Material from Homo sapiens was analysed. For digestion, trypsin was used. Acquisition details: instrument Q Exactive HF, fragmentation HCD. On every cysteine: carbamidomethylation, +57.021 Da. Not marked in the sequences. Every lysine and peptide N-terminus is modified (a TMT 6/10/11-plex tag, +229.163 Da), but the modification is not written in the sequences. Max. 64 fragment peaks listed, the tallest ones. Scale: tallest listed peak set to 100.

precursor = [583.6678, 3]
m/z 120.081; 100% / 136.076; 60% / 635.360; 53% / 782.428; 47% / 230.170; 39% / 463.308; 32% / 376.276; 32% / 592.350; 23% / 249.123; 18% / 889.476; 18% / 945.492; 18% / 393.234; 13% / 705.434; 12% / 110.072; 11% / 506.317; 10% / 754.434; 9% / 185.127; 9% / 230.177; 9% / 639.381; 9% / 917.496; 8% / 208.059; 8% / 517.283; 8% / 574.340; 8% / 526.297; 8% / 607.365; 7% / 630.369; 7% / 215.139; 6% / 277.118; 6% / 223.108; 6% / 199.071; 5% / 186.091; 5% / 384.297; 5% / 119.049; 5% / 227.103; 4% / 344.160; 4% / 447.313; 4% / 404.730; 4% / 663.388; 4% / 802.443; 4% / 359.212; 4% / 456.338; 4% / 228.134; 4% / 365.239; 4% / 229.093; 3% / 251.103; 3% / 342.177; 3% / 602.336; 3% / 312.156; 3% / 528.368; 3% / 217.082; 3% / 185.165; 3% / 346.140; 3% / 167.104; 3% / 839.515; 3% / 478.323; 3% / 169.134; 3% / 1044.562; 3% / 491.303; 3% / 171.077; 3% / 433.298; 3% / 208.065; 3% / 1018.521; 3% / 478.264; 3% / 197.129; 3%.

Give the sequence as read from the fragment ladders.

In neutral form, the 3+ precursor at m/z 583.6678 has a mass of 1747.982 Da.

y ladder from the C-terminus, baseline water + proton = 19.018:
y1 376.276: +357.258 = K(+229.16)
y2 463.308: +87.032 = S
y3 592.350: +129.042 = E
y4 705.434: +113.084 = L/I
MH+ minus the last y ion: 1043.55 = an open gap

b ladder as read from the N-terminus, with a proton (1.007) as the base:
b1 393.234: +392.227 = Y with the terminal +229.16
b2 506.317: +113.083 = L/I
b3 635.360: +129.043 = E
b4 782.428: +147.068 = F
b5 945.492: +163.064 = Y
b6 1044.562: +99.070 = V

The matching sequence is YLEFYVLESK, which has a calculated mass of 1747.980 Da. The mass differences alone cannot distinguish L from I.

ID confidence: 99%
Explained peaks: 376.276 y1, 463.308 y2, 592.350 y3, 705.434 y4, 393.234 b1, 506.317 b2, 635.360 b3, 782.428 b4, 945.492 b5, 1044.562 b6, 574.340 y3-H2O, 365.239 a1, 478.323 a2, 607.365 a3, 754.434 a4, 917.496 a5, 199.071 int(ES-H2O), 217.082 int(ES), 249.123 int(EF-CO), 277.118 int(EF), 120.081 imm. F, 136.076 imm. Y, 230.170 intact tag